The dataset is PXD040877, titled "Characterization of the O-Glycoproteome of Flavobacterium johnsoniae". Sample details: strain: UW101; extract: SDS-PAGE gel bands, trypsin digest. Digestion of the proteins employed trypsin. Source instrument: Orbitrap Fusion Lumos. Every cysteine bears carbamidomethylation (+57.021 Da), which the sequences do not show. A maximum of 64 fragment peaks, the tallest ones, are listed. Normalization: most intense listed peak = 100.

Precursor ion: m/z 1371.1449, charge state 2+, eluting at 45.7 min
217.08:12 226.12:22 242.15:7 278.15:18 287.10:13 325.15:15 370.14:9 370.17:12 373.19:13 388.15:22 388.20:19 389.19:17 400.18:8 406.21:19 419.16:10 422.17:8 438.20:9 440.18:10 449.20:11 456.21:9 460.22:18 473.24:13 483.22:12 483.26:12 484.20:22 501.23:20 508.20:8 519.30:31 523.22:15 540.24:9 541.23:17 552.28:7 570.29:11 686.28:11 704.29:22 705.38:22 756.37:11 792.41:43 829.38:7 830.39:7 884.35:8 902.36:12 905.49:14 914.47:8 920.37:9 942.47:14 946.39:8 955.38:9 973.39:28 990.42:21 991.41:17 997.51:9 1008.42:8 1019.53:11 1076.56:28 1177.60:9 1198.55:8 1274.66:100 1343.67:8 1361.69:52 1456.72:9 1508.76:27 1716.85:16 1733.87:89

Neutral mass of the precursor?
2740.275 Da [(m/z − 1.00728) × 2].

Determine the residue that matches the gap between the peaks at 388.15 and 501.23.
Difference 113.08, in line with leucine or isoleucine (L/I) (residue mass 113.08).

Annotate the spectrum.
278.15 y2 +MK, 406.21 y3 +Q, 519.30 y4 +L, 705.38 y5 +W, 792.41 y6 +S, 905.49 y7 +L, 1019.53 y8 +N, 1076.56 y9 +G, 1177.60 y10 +T, 1274.66 y11 +P, 1361.69 y12 +S, 1508.76 y13 +F, 1733.87 y15 +PQ, 217.08 b2 +TD, 388.15 b4 +GN, 501.23 b5 +L, 1008.42 b10, 388.20 y3-H2O, 389.19 y3-NH3, 1343.67 y12-H2O, 1716.85 y15-NH3, 370.14 b4-H2O, 483.22 b5-H2O, 484.20 b5-NH3, 540.24 b6-H2O, 541.23 b6-NH3, 704.29 b7-NH3, 920.37 b9-NH3, 990.42 b10-H2O, 991.41 b10-NH3, 473.24 a5, 226.12 internal PQ, 242.15 internal LQ, 287.10 internal DGN, 370.17 internal PTGN, 373.19 internal PQF, 400.18 internal DGNL, 449.20 internal LGYD, 460.22 internal PQFS, 483.26 internal PTGNL, 570.29 internal PTGNLS

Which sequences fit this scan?
* TDGNLGYDTAPQFSPTGNLSWLQMK (99%)

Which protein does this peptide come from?
Peptidase S9, prolyl oligopeptidase active site domain protein (Fjoh_0636, A5FM97), residues 218 to 242.

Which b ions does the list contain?
b2, b4, b5 and b10.

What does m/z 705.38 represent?
The peak at m/z 705.38 is y5: the last 5 residues (WLQMK), charge 1+.

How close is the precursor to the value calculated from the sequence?
Calculation gives m/z 1371.1474, hence an error of -1.8 ppm.